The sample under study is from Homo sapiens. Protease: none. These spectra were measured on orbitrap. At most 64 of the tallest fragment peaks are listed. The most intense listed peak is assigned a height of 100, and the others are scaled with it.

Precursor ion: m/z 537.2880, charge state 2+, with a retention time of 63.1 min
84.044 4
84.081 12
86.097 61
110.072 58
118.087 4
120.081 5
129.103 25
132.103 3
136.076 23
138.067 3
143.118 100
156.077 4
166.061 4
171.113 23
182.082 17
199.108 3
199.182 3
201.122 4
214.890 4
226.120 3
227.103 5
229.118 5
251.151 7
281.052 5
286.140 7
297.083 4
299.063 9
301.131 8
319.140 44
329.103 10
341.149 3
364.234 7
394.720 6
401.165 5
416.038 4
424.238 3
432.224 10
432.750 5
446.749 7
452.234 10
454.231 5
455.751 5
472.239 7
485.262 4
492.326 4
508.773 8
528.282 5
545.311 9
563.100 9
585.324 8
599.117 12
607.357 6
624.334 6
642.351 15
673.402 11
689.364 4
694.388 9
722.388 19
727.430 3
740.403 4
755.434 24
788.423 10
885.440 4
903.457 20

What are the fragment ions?
  182.082 y1 +Y
  319.140 y2 +H
  432.224 y3 +L
  545.311 y4 +L
  673.402 y5 +K
  788.423 y6 +D
  394.720 y6++
  903.457 y7 +D
  452.234 y7++
  508.773 y8++ +L
  171.113 b2 +GL
  286.140 b3 +D
  401.165 b4 +D
  642.351 b6 +KL
  755.434 b7 +L
  446.749 b8++ +H
  301.131 y2-H2O
  885.440 y7-H2O
  624.334 b6-H2O
  143.118 a2
  528.282 prec-H2O++
  201.122 internal LD-CO
  229.118 internal LD
  251.151 internal LH
  364.234 internal LLH
  472.239 internal LDDK
  84.081 Imm-K-NH3
  86.097 Imm-L/I
  110.072 Imm-H
  136.076 Imm-Y

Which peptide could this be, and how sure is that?
GLDDKLLHY, near certain, 99%